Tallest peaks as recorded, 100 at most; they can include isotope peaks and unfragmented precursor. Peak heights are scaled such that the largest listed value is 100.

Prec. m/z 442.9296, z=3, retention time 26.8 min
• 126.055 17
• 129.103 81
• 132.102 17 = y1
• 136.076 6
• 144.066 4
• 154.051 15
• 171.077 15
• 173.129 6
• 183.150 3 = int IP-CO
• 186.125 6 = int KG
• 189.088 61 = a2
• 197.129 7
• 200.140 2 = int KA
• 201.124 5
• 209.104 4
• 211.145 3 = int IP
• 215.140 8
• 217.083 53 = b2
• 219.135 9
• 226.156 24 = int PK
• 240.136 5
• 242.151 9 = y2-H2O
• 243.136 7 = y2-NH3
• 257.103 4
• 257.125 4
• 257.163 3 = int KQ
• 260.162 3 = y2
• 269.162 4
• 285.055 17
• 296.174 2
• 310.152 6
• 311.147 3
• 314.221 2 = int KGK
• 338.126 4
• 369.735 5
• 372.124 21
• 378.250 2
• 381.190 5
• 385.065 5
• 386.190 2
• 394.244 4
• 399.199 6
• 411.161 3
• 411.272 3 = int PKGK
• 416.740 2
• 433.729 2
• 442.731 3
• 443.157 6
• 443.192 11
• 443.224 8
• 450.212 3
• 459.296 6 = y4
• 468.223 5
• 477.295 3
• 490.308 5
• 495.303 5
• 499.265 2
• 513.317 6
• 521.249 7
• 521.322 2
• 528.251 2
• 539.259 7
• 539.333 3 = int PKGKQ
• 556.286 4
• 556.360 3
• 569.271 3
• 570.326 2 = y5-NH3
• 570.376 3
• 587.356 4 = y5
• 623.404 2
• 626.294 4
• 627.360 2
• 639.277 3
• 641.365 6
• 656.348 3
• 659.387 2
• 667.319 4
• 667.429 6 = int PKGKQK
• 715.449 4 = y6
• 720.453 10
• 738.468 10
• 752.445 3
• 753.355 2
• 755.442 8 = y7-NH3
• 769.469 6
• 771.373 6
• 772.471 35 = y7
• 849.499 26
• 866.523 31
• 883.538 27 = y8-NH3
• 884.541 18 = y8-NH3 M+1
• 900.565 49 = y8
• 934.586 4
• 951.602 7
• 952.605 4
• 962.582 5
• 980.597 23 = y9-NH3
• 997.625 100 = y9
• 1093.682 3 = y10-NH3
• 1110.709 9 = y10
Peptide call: SEIPKGKQKAQL
Est. probability: 99%
Modified residues: none
Formula: C58H103N17O18
Calculated mass: 1325.7667 Da
Mass error: +0.2 ppm
Bonds covered: 9 of 11
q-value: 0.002
From protein: Collagen triple helix repeat-containing protein 1 (CTHRC1, Q96CG8)
Residues: 31-42
Residues the ladder does not order: S1-E2, K9-A10

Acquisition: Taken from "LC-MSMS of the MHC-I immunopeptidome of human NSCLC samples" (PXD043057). The material is from Homo sapiens. Experimental condition: material: lung tumor tissue; clinical group: non-small cell lung carcinoma; extract: MHC class I immunoprecipitation (W6/32), eluted peptides. The peptides were analyzed without enzymatic digestion. For these measurements the instrument was orbitrap.